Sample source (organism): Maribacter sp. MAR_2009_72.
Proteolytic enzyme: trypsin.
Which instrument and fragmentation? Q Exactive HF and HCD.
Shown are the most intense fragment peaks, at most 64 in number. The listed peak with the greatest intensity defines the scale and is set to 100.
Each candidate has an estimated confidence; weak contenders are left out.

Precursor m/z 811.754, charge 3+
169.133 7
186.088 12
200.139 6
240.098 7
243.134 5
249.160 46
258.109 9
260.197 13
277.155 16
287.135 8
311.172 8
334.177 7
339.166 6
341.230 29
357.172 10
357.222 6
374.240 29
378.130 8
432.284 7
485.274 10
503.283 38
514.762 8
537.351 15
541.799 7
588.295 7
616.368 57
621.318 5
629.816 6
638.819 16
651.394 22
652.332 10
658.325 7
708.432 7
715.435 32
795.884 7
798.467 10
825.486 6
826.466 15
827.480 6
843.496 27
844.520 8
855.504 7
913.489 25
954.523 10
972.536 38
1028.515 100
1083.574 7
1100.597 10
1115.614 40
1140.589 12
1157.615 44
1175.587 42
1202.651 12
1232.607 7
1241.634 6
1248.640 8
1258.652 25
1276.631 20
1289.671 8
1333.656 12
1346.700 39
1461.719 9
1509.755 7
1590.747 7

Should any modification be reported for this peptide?
No modification to report.

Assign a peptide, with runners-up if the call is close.
ALRPVNFDDFTGQEQVLENLK, secure, 99%

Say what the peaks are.
internal-GQ 186.088; internal-QE-H2O 240.098; internal-LE 243.134; internal-QE 258.109; y2 260.197; internal-TGQ 287.135; internal-PVN 311.172; b3 341.230; y3 374.240; internal-FDD 378.130; y4-H2O 485.274; y4 503.283; b9 2+ 514.762; b5 537.351; y9-H2O 2+ 541.799; b10 2+ 588.295; y5 616.368; y11-NH3 2+ 621.318; b11-H2O 2+ 629.816; b11 2+ 638.819; b6 651.394; b12-H2O 2+ 658.325; y6 715.435; b14 2+ 795.884; b7 798.467; y7-H2O 825.486; y7-NH3 826.466; y7 843.496; b8 913.489; y8-H2O 954.523; y8 972.536; b9 1028.515; y9-NH3 1083.574; y9 1100.597; y10-NH3 1140.589; y10 1157.615; b10 1175.587; y11-NH3 1241.634; a11 1248.640; b11 1276.631; b12 1333.656; b13 1461.719; b14 1590.747
Probably mixed in: IYGSSPYFYLTALK/2 at m/z 811.93, with b2 277.155; b3 334.177; y4 432.284; y6 708.432; y7 855.504; y9 1115.614; y10 1202.651; y11 1289.671; y12 1346.700; y13 1509.755